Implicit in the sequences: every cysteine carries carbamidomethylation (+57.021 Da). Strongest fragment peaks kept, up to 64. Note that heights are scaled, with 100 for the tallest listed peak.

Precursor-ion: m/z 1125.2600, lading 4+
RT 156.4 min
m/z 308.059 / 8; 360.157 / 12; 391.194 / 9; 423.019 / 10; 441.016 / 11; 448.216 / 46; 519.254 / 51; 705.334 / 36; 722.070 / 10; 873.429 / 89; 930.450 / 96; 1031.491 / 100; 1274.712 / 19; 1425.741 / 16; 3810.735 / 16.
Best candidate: FPDEDEILEKDEALEDEDNKKDDGISFSNQTGPAWAGSER isolated at M+1 (tentative, 45%); FPDEDEILEKDEALEDEDN[+0.9840]KKDDGISFSNQTGPAWAGSER (speculative, 5%)
Observed mass: 4497.011 Da (M+1 peak)
Peaks accounted for (top candidate):
* 1031.491 = y10
* 930.450 = y9
* 873.429 = y8
* 519.254 = y5
* 448.216 = y4
* 705.334 = y6
* 360.157 = b3
* 391.194 = y3

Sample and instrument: The sample comes from Homo sapiens. Enzymatic digestion was performed using trypsin. The spectra were recorded with HCD fragmentation.